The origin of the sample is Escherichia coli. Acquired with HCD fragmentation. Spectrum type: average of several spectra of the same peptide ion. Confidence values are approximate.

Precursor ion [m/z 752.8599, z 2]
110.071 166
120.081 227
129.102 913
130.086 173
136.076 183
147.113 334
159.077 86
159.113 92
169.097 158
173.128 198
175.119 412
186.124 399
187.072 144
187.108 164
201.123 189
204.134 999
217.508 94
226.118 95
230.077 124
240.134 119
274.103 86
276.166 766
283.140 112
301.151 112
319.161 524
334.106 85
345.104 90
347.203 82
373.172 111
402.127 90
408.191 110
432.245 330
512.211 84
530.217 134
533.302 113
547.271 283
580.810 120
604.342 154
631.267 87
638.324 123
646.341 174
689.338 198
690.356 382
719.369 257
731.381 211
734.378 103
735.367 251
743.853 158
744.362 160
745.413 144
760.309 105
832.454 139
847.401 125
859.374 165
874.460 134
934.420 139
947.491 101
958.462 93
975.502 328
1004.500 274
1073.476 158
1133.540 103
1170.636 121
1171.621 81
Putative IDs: {"GGDDGKTEVVDIDGK": "high"}
Elemental formula: C61H101N17O27
Intensity explained: 51%
Protein match: Flagellin (fliC, P04949)
Protein positions: 362-376
Protein's organism: Escherichia coli
Order taken from the database: G1-D3
Ions assigned:
y1-H2O: 129.102
y1-NH3: 130.086
y1: 147.113
y2-H2O: 186.124
y2-NH3: 187.108
y2: 204.134
b3: 230.077
y3-H2O: 301.151
y3: 319.161
b4: 345.104
b5: 402.127
y4: 432.245
b6-H2O: 512.211
b6: 530.217
y5: 547.271
y11 2+: 580.810
b7: 631.267
y12 2+: 638.324
y6: 646.341
precursor-H2O 2+: 743.853
precursor-H2O 2+ isotope: 744.362
y7: 745.413
b8: 760.309
b9: 859.374
y8: 874.460
y9: 975.502
b11: 1073.476